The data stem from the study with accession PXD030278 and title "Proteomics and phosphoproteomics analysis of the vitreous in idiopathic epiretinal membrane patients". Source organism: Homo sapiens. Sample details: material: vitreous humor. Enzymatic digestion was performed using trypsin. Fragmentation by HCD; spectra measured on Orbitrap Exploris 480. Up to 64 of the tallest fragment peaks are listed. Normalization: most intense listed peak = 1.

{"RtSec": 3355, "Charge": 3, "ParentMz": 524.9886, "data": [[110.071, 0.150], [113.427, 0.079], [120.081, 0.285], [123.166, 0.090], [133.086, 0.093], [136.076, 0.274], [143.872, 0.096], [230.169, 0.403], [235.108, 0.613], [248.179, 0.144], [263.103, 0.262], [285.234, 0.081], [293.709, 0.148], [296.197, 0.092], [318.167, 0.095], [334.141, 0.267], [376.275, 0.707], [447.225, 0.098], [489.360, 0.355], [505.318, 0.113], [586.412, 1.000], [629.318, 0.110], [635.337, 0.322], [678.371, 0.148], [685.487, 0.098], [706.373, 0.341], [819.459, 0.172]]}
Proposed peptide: DFALLSLQVPLK(+229.16) (99%)
Mods: a TMT 6/10/11-plex tag on K12 | Formula: C72[13C]4H126N15[15N]O19 | Monoisotopic mass: 1571.9490 Da | Intensity explained: 64% | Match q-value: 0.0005 | Observed mass: 1571.944 Da | Order taken from the database: D1-F2, L5-Q8
Fragment annotation:
m/z 586.412: y3
m/z 376.275: y1
m/z 235.108: a2
m/z 230.169: cleaved tag
m/z 489.360: y2
m/z 120.081: imm. F
m/z 334.141: b3
m/z 263.103: b2
m/z 293.709: y3^2+
m/z 447.225: b4
m/z 685.487: y4